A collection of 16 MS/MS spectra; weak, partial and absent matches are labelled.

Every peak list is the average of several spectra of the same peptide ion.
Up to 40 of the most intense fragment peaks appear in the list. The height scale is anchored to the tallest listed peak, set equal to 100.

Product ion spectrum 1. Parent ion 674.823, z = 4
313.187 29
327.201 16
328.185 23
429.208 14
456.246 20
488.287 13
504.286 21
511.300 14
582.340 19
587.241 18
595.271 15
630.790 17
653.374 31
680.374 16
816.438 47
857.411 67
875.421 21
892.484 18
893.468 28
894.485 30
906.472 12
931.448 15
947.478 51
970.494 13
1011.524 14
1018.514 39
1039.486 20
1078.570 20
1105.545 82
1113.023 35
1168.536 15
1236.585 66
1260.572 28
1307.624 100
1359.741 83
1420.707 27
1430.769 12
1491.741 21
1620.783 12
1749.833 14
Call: LDVQFDNVEEAIAM[+15.9949]SAMYAANHLK 90%
Bond coverage: 11 of 23
Identified fragments:
313.187 29 unknown
327.201 16 unknown
328.185 23 b3
429.208 14 unknown
456.246 20 b4
488.287 13 unknown
504.286 21 unknown
511.300 14 y4
582.340 19 y5
587.241 18 unknown
595.271 15 unknown
630.790 17 unknown
653.374 31 y6
680.374 16 unknown
816.438 47 y7
857.411 67 unknown
875.421 21 unknown
892.484 18 unknown
893.468 28 unknown
894.485 30 unknown
906.472 12 unknown
931.448 15 b8
947.478 51 y8
970.494 13 unknown
1011.524 14 unknown
1018.514 39 y9
1039.486 20 unknown
1078.570 20 unknown
1105.545 82 y10
1113.023 35 unknown
1168.536 15 unknown
1236.585 66 unknown
1260.572 28 b11
1307.624 100 unknown
1359.741 83 unknown
1420.707 27 unknown
1430.769 12 unknown
1491.741 21 unknown
1620.783 12 unknown
1749.833 14 unknown

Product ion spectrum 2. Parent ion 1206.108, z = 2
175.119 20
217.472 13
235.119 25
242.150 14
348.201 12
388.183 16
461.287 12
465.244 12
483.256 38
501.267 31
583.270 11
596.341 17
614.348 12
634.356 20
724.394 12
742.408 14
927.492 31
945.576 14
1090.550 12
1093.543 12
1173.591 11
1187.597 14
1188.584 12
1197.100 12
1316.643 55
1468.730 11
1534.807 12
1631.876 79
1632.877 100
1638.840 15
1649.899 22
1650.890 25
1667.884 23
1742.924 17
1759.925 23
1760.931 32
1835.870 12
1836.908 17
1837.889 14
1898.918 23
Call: GANVTSDKGIIDFLNQYEEAVK 60%; alternatively another sequence or form 40%
Identified fragments:
175.119 20 unknown
217.472 13 unknown
235.119 25 unknown
242.150 14 unknown
348.201 12 unknown
388.183 16 unknown
461.287 12 unknown
465.244 12 unknown
483.256 38 unknown
501.267 31 unknown
583.270 11 unknown
596.341 17 unknown
614.348 12 unknown
634.356 20 unknown
724.394 12 unknown
742.408 14 unknown
927.492 31 unknown
945.576 14 unknown
1090.550 12 unknown
1093.543 12 y9
1173.591 11 unknown
1187.597 14 unknown
1188.584 12 unknown
1197.100 12 p-H2O++
1316.643 55 unknown
1468.730 11 y12
1534.807 12 unknown
1631.876 79 unknown
1632.877 100 unknown
1638.840 15 y14
1649.899 22 unknown
1650.890 25 unknown
1667.884 23 unknown
1742.924 17 unknown
1759.925 23 unknown
1760.931 32 unknown
1835.870 12 unknown
1836.908 17 b17
1837.889 14 b17 13C
1898.918 23 unknown

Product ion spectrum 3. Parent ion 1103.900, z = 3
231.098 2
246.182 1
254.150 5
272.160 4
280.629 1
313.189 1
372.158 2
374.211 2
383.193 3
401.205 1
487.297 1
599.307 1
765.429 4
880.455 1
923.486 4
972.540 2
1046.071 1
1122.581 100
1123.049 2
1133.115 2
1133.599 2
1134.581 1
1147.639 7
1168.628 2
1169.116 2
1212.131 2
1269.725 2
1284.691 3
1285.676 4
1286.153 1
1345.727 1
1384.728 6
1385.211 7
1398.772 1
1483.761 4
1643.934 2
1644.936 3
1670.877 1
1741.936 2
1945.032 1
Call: ITEPTPTFSAC[+71.0371]FGAAFLSLHPTQYAEVLVK 90%
Bond coverage: 11 of 29
Identified fragments:
231.098 2 unknown
246.182 1 y2
254.150 5 unknown
272.160 4 unknown
280.629 1 unknown
313.189 1 unknown
372.158 2 unknown
374.211 2 unknown
383.193 3 unknown
401.205 1 unknown
487.297 1 unknown
599.307 1 unknown
765.429 4 unknown
880.455 1 unknown
923.486 4 unknown
972.540 2 y18++
1046.071 1 y19++
1122.581 100 unknown
1123.049 2 unknown
1133.115 2 y20++
1133.599 2 y20++ 13C
1134.581 1 unknown
1147.639 7 y10
1168.628 2 y21++
1169.116 2 y21++ 13C
1212.131 2 y22++
1269.725 2 unknown
1284.691 3 y11
1285.676 4 y23++
1286.153 1 unknown
1345.727 1 unknown
1384.728 6 y25++
1385.211 7 y25++ 13C
1398.772 1 unknown
1483.761 4 y27++
1643.934 2 unknown
1644.936 3 unknown
1670.877 1 unknown
1741.936 2 unknown
1945.032 1 unknown

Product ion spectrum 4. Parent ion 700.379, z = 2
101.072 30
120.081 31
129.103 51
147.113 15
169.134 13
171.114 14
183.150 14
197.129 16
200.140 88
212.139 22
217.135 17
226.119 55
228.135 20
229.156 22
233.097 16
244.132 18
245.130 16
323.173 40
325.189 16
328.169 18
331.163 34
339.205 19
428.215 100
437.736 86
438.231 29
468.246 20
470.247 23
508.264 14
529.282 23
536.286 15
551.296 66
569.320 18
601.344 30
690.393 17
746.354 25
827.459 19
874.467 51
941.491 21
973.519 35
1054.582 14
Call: MTIINHTLGFPR 55%; alternatively MTILNHTLGFPR 35%
Identified fragments for the leading candidate:
101.072 30 unknown
120.081 31 immonium F
129.103 51 unknown
147.113 15 unknown
169.134 13 unknown
171.114 14 unknown
183.150 14 unknown
197.129 16 unknown
200.140 88 unknown
212.139 22 unknown
217.135 17 unknown
226.119 55 unknown
228.135 20 unknown
229.156 22 unknown
233.097 16 b2
244.132 18 unknown
245.130 16 unknown
323.173 40 unknown
325.189 16 unknown
328.169 18 b3-H2O
331.163 34 unknown
339.205 19 unknown
428.215 100 unknown
437.736 86 unknown
438.231 29 unknown
468.246 20 unknown
470.247 23 unknown
508.264 14 unknown
529.282 23 unknown
536.286 15 unknown
551.296 66 unknown
569.320 18 unknown
601.344 30 unknown
690.393 17 y6
746.354 25 unknown
827.459 19 y7
874.467 51 unknown
941.491 21 y8
973.519 35 unknown
1054.582 14 y9

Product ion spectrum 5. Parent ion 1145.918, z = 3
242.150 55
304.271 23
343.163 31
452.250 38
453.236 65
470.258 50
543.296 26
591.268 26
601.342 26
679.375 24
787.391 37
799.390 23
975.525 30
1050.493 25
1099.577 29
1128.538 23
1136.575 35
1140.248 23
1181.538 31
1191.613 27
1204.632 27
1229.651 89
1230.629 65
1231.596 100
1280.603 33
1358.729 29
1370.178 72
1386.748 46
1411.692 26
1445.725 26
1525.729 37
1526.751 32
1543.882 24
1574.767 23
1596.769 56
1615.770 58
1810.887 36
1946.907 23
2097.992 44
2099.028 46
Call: QILDLNPALNFVC[+71.0371]IDVANGYSEHFVQFVAK 90%
Bond coverage: 10 of 29
Identified fragments:
242.150 55 b2
304.271 23 unknown
343.163 31 internal-DLN
452.250 38 b4-H2O
453.236 65 b4-NH3
470.258 50 b4
543.296 26 internal-PALNF
591.268 26 unknown
601.342 26 unknown
679.375 24 b6-H2O
787.391 37 unknown
799.390 23 unknown
975.525 30 y8
1050.493 25 unknown
1099.577 29 unknown
1128.538 23 unknown
1136.575 35 unknown
1140.248 23 p-NH3+++
1181.538 31 unknown
1191.613 27 y10
1204.632 27 unknown
1229.651 89 unknown
1230.629 65 unknown
1231.596 100 unknown
1280.603 33 unknown
1358.729 29 unknown
1370.178 72 y24++
1386.748 46 unknown
1411.692 26 y12
1445.725 26 unknown
1525.729 37 y13
1526.751 32 y13 13C
1543.882 24 unknown
1574.767 23 unknown
1596.769 56 y14
1615.770 58 unknown
1810.887 36 y16
1946.907 23 unknown
2097.992 44 y18
2099.028 46 y18 13C

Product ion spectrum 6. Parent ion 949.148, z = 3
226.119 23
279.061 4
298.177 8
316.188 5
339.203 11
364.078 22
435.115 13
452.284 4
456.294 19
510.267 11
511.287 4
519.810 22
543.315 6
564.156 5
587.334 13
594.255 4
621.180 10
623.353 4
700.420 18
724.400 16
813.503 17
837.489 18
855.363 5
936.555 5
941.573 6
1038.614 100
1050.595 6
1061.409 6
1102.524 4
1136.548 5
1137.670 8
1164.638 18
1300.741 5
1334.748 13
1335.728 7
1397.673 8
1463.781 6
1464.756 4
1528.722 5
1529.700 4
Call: TTLLNPYFGEF[+0.9840]GGM[+15.9949]YVPQILMPALR 98%
Bond coverage: 9 of 24
Identified fragments:
226.119 23 internal-PQ
279.061 4 unknown
298.177 8 b3-H2O
316.188 5 b3
339.203 11 internal-PQI
364.078 22 unknown
435.115 13 unknown
452.284 4 internal-PQIL
456.294 19 y4
510.267 11 unknown
511.287 4 unknown
519.810 22 y9++
543.315 6 b5
564.156 5 unknown
587.334 13 y5
594.255 4 internal-PYFGE
621.180 10 unknown
623.353 4 unknown
700.420 18 y6
724.400 16 y12++
813.503 17 y7
837.489 18 unknown
855.363 5 unknown
936.555 5 unknown
941.573 6 unknown
1038.614 100 y9
1050.595 6 unknown
1061.409 6 unknown
1102.524 4 unknown
1136.548 5 unknown
1137.670 8 unknown
1164.638 18 unknown
1300.741 5 y11
1334.748 13 unknown
1335.728 7 unknown
1397.673 8 unknown
1463.781 6 unknown
1464.756 4 unknown
1528.722 5 unknown
1529.700 4 unknown

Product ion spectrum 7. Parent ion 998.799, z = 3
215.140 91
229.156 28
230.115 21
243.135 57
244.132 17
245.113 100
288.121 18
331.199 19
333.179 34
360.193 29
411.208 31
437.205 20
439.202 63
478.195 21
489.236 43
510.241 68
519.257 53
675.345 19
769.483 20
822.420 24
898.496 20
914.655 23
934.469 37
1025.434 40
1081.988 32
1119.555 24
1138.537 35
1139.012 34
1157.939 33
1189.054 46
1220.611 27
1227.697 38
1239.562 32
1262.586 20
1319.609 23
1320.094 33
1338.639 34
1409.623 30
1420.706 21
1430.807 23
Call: ELLNF[+0.9840]TLLSDEDHQVC[+57.0215]EQFGVWGEK 99%
Bond coverage: 12 of 24
Identified fragments:
215.140 91 a2
229.156 28 unknown
230.115 21 unknown
243.135 57 b2
244.132 17 unknown
245.113 100 unknown
288.121 18 unknown
331.199 19 unknown
333.179 34 y3
360.193 29 unknown
411.208 31 unknown
437.205 20 unknown
439.202 63 unknown
478.195 21 unknown
489.236 43 unknown
510.241 68 unknown
519.257 53 y4
675.345 19 y6
769.483 20 unknown
822.420 24 y7
898.496 20 unknown
914.655 23 unknown
934.469 37 unknown
1025.434 40 y17++
1081.988 32 y18++
1119.555 24 unknown
1138.537 35 y19++
1139.012 34 unknown
1157.939 33 unknown
1189.054 46 b20++
1220.611 27 unknown
1227.697 38 unknown
1239.562 32 y10
1262.586 20 unknown
1319.609 23 unknown
1320.094 33 y22++
1338.639 34 y11
1409.623 30 unknown
1420.706 21 unknown
1430.807 23 unknown

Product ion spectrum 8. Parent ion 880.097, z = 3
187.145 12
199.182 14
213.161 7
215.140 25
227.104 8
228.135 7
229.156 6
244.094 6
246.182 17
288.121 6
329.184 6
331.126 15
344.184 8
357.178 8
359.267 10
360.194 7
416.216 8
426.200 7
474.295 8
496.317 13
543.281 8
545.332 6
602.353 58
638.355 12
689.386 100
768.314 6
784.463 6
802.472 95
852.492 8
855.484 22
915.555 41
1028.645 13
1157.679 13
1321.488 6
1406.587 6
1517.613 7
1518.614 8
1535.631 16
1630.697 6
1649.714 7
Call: TICAGNVVTGEM[+15.9949]C[+57.0215]EELILSGADIVK 90%
Bond coverage: 11 of 24
Identified fragments:
187.145 12 a2
199.182 14 unknown
213.161 7 internal-IV
215.140 25 b2
227.104 8 unknown
228.135 7 unknown
229.156 6 y2-NH3
244.094 6 internal-GAD
246.182 17 y2
288.121 6 internal-TGE
329.184 6 internal-LSGA
331.126 15 internal-SGAD
344.184 8 unknown
357.178 8 internal-GADI
359.267 10 y3
360.194 7 unknown
416.216 8 unknown
426.200 7 unknown
474.295 8 y4
496.317 13 unknown
543.281 8 unknown
545.332 6 y5
602.353 58 y6
638.355 12 unknown
689.386 100 y7
768.314 6 unknown
784.463 6 y8-H2O
802.472 95 y8
852.492 8 unknown
855.484 22 unknown
915.555 41 y9
1028.645 13 y10
1157.679 13 y11
1321.488 6 unknown
1406.587 6 unknown
1517.613 7 unknown
1518.614 8 unknown
1535.631 16 unknown
1630.697 6 unknown
1649.714 7 unknown

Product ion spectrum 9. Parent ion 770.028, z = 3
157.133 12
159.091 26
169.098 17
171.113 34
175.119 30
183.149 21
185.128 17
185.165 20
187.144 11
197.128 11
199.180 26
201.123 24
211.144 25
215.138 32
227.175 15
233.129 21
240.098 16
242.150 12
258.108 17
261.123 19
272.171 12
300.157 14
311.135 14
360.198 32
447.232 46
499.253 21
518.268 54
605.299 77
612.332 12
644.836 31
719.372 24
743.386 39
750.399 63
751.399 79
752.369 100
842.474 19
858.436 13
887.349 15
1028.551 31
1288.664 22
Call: AVEQALEDNCPLIC[+57.0215]FSASGGAR 90%
Bond coverage: 10 of 21
Identified fragments:
157.133 12 unknown
159.091 26 unknown
169.098 17 unknown
171.113 34 b2
175.119 30 y1
183.149 21 unknown
185.128 17 unknown
185.165 20 unknown
187.144 11 unknown
197.128 11 unknown
199.180 26 unknown
201.123 24 unknown
211.144 25 unknown
215.138 32 unknown
227.175 15 unknown
233.129 21 unknown
240.098 16 unknown
242.150 12 unknown
258.108 17 unknown
261.123 19 unknown
272.171 12 unknown
300.157 14 b3
311.135 14 unknown
360.198 32 y4
447.232 46 y5
499.253 21 b5
518.268 54 y6
605.299 77 y7
612.332 12 b6
644.836 31 unknown
719.372 24 unknown
743.386 39 unknown
750.399 63 unknown
751.399 79 unknown
752.369 100 y8
842.474 19 unknown
858.436 13 unknown
887.349 15 unknown
1028.551 31 unknown
1288.664 22 unknown

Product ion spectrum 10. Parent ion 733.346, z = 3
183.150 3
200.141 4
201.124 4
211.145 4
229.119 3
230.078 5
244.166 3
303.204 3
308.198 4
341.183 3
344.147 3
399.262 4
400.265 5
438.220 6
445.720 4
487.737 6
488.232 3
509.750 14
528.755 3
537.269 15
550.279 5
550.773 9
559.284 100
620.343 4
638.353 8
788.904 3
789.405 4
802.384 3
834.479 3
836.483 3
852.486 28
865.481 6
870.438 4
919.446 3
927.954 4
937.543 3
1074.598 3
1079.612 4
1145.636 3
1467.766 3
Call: AD[+43.9898]IDYNTSEAHTTYGVIGVK 90%
Bond coverage: 7 of 19
Identified fragments:
183.150 3 unknown
200.141 4 unknown
201.124 4 unknown
211.145 4 unknown
229.119 3 unknown
230.078 5 unknown
244.166 3 unknown
303.204 3 y3
308.198 4 unknown
341.183 3 unknown
344.147 3 b3
399.262 4 y4-NH3
400.265 5 unknown
438.220 6 unknown
445.720 4 unknown
487.737 6 unknown
488.232 3 unknown
509.750 14 unknown
528.755 3 unknown
537.269 15 unknown
550.279 5 unknown
550.773 9 unknown
559.284 100 unknown
620.343 4 unknown
638.353 8 unknown
788.904 3 y15++
789.405 4 y15++ 13C
802.384 3 unknown
834.479 3 unknown
836.483 3 unknown
852.486 28 unknown
865.481 6 unknown
870.438 4 y16++
919.446 3 y17-NH3++
927.954 4 y17++
937.543 3 y9
1074.598 3 y10
1079.612 4 unknown
1145.636 3 y11
1467.766 3 unknown

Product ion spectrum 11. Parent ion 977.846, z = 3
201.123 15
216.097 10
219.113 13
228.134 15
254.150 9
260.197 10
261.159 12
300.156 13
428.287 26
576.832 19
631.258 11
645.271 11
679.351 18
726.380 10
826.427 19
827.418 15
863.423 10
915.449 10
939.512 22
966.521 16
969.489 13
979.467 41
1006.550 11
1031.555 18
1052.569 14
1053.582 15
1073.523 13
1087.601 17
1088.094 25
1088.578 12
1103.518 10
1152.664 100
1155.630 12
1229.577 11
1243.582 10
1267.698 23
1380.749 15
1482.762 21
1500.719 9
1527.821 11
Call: ADESDLI[+14.0157]LEGYIAFLDPPKETTAPALK 90%
Bond coverage: 9 of 26
Identified fragments:
201.123 15 unknown
216.097 10 unknown
219.113 13 unknown
228.134 15 unknown
254.150 9 unknown
260.197 10 y2
261.159 12 unknown
300.156 13 internal-LEG
428.287 26 y4
576.832 19 y11++
631.258 11 b6
645.271 11 unknown
679.351 18 unknown
726.380 10 unknown
826.427 19 unknown
827.418 15 unknown
863.423 10 unknown
915.449 10 unknown
939.512 22 unknown
966.521 16 y18++
969.489 13 unknown
979.467 41 unknown
1006.550 11 unknown
1031.555 18 unknown
1052.569 14 unknown
1053.582 15 unknown
1073.523 13 unknown
1087.601 17 y20++
1088.094 25 y20++ 13C
1088.578 12 y20++ 13C2
1103.518 10 unknown
1152.664 100 y11
1155.630 12 unknown
1229.577 11 unknown
1243.582 10 b23-H2O++
1267.698 23 y12
1380.749 15 y13
1482.762 21 unknown
1500.719 9 unknown
1527.821 11 y14

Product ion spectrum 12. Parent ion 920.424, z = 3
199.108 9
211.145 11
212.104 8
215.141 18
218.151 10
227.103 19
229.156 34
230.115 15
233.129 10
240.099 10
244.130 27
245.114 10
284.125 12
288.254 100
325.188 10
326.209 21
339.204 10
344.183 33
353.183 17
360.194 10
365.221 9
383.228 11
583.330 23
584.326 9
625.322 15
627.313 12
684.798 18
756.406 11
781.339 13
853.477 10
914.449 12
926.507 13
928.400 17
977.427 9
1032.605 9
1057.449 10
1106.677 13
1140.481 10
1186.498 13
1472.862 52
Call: QQILT[+27.9949]EEQYLDALEEFGDEFDAK 60%; alternatively another sequence or form 40%
Identified fragments:
199.108 9 unknown
211.145 11 unknown
212.104 8 unknown
215.141 18 unknown
218.151 10 y2
227.103 19 unknown
229.156 34 unknown
230.115 15 unknown
233.129 10 unknown
240.099 10 b2-NH3
244.130 27 unknown
245.114 10 unknown
284.125 12 unknown
288.254 100 unknown
325.188 10 unknown
326.209 21 unknown
339.204 10 unknown
344.183 33 unknown
353.183 17 b3-NH3
360.194 10 unknown
365.221 9 unknown
383.228 11 unknown
583.330 23 unknown
584.326 9 unknown
625.322 15 unknown
627.313 12 unknown
684.798 18 unknown
756.406 11 unknown
781.339 13 y7
853.477 10 unknown
914.449 12 unknown
926.507 13 unknown
928.400 17 y8
977.427 9 unknown
1032.605 9 unknown
1057.449 10 y9
1106.677 13 unknown
1140.481 10 unknown
1186.498 13 y10
1472.862 52 unknown

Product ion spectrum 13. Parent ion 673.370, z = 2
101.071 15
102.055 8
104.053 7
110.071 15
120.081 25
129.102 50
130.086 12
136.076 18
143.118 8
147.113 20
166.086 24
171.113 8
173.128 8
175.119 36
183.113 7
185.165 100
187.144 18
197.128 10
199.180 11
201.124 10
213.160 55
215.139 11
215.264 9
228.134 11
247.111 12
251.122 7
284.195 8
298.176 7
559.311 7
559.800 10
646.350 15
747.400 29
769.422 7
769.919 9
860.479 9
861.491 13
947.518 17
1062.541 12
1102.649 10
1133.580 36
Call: LVADSITSQL[+14.0157]ER 99%
Bond coverage: 7 of 11
Identified fragments:
101.071 15 immonium Q
102.055 8 immonium E
104.053 7 unknown
110.071 15 unknown
120.081 25 unknown
129.102 50 unknown
130.086 12 unknown
136.076 18 unknown
143.118 8 internal-VA-CO
147.113 20 unknown
166.086 24 unknown
171.113 8 internal-VA
173.128 8 internal-SI-CO
175.119 36 y1
183.113 7 internal-SI-H2O
185.165 100 a2
187.144 18 internal-IT-CO
197.128 10 internal-IT-H2O
199.180 11 unknown
201.124 10 internal-SI
213.160 55 b2
215.139 11 internal-IT
215.264 9 unknown
228.134 11 unknown
247.111 12 unknown
251.122 7 unknown
284.195 8 b3
298.176 7 unknown
559.311 7 unknown
559.800 10 unknown
646.350 15 y5
747.400 29 y6
769.422 7 unknown
769.919 9 unknown
860.479 9 y7
861.491 13 unknown
947.518 17 y8
1062.541 12 y9
1102.649 10 unknown
1133.580 36 y10

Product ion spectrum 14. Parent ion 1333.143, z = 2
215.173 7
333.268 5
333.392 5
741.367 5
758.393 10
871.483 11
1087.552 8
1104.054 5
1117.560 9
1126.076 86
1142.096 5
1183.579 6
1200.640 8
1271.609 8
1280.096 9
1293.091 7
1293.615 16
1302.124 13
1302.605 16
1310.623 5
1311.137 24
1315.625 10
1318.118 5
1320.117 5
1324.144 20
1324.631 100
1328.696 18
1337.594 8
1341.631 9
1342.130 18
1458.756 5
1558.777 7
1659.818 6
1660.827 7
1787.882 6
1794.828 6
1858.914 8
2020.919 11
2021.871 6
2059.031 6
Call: NANDGISLAQTTEGALSEINNNLQR and a sodium ion in place of a proton (+21.982 Da), position not fixed by the fragments 99%
Identified fragments:
215.173 7 unknown
333.268 5 unknown
333.392 5 unknown
741.367 5 y6-NH3
758.393 10 y6
871.483 11 y7
1087.552 8 y9
1104.054 5 unknown
1117.560 9 unknown
1126.076 86 unknown
1142.096 5 unknown
1183.579 6 y22++
1200.640 8 y10
1271.609 8 unknown
1280.096 9 unknown
1293.091 7 unknown
1293.615 16 unknown
1302.124 13 unknown
1302.605 16 unknown
1310.623 5 unknown
1311.137 24 unknown
1315.625 10 unknown
1318.118 5 unknown
1320.117 5 unknown
1324.144 20 p-H2O++
1324.631 100 p-NH3++
1328.696 18 y12
1337.594 8 b13
1341.631 9 unknown
1342.130 18 unknown
1458.756 5 unknown
1558.777 7 y14
1659.818 6 y15
1660.827 7 y15 13C
1787.882 6 y16
1794.828 6 b18
1858.914 8 y17
2020.919 11 unknown
2021.871 6 unknown
2059.031 6 y19

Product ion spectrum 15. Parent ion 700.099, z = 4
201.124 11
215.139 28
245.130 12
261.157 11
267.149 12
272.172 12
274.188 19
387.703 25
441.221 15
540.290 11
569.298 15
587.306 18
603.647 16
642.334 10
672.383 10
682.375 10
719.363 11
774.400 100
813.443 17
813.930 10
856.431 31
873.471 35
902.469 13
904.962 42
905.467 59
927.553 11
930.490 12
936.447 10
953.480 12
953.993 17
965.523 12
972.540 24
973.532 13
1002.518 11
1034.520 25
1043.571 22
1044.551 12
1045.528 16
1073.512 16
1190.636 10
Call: TLEWAT[+15.9949]SSPPPFYNFAVVPHVHER 90%
Bond coverage: 11 of 23
Identified fragments:
201.124 11 unknown
215.139 28 b2
245.130 12 internal-PF
261.157 11 unknown
267.149 12 unknown
272.172 12 unknown
274.188 19 unknown
387.703 25 y6++
441.221 15 y3
540.290 11 y4
569.298 15 unknown
587.306 18 y10-NH3++
603.647 16 y15+++
642.334 10 unknown
672.383 10 unknown
682.375 10 unknown
719.363 11 unknown
774.400 100 y6
813.443 17 unknown
813.930 10 unknown
856.431 31 y14++
873.471 35 y7
902.469 13 unknown
904.962 42 y15++
905.467 59 y15++ 13C
927.553 11 unknown
930.490 12 unknown
936.447 10 unknown
953.480 12 y16++
953.993 17 y16++ 13C
965.523 12 unknown
972.540 24 y8
973.532 13 y8 13C
1002.518 11 unknown
1034.520 25 unknown
1043.571 22 y9
1044.551 12 unknown
1045.528 16 unknown
1073.512 16 unknown
1190.636 10 y10

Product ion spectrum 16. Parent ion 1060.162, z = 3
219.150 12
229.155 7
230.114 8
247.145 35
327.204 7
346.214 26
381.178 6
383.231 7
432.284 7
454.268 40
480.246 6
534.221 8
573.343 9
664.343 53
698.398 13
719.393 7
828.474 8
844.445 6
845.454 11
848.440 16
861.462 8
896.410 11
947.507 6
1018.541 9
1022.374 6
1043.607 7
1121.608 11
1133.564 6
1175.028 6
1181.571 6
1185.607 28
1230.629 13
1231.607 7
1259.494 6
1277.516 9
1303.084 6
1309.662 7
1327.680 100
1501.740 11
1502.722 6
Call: FVINPGTPNAEC[+57.0215]GVSYC[+42.0106]PPDAVEATDTALK 90%
Bond coverage: 9 of 29
Identified fragments:
219.150 12 a2
229.155 7 unknown
230.114 8 unknown
247.145 35 b2
327.204 7 internal-VIN
346.214 26 unknown
381.178 6 internal-PPDA
383.231 7 unknown
432.284 7 y4
454.268 40 unknown
480.246 6 internal-PPDAV
534.221 8 unknown
573.343 9 unknown
664.343 53 y13++
698.398 13 unknown
719.393 7 y7
828.474 8 unknown
844.445 6 unknown
845.454 11 unknown
848.440 16 y8
861.462 8 unknown
896.410 11 unknown
947.507 6 y9
1018.541 9 y10
1022.374 6 unknown
1043.607 7 unknown
1121.608 11 unknown
1133.564 6 y11
1175.028 6 unknown
1181.571 6 unknown
1185.607 28 unknown
1230.629 13 y12
1231.607 7 unknown
1259.494 6 unknown
1277.516 9 unknown
1303.084 6 unknown
1309.662 7 y13-H2O
1327.680 100 y13
1501.740 11 unknown
1502.722 6 unknown

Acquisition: Taxon: Escherichia coli. The experiment used HCD for fragmentation.